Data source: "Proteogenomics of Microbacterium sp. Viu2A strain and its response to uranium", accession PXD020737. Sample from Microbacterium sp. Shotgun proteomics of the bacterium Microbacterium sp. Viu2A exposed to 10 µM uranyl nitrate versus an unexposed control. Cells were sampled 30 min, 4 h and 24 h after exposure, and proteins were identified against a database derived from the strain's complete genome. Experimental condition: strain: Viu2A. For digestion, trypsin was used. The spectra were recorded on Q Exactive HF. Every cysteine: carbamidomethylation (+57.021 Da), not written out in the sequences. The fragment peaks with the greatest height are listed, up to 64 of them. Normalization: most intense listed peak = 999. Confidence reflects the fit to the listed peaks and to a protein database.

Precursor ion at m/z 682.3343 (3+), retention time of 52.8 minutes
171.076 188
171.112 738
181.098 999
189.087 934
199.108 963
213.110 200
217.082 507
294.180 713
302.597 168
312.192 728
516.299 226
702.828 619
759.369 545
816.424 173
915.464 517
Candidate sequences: {"SEPTIIGASSAAVDDDGRQR": 0.60, "anything else": 0.40}
Precursor neutral mass: 2043.981 Da
Peak annotations:
171.076 188 none
171.112 738 none
181.098 999 none
189.087 934 a2
199.108 963 none
213.110 200 none
217.082 507 b2
294.180 713 internal-PTI-H2O
302.597 168 none
312.192 728 internal-PTI
516.299 226 y4
702.828 619 y14++
759.369 545 y15++
816.424 173 none
915.464 517 none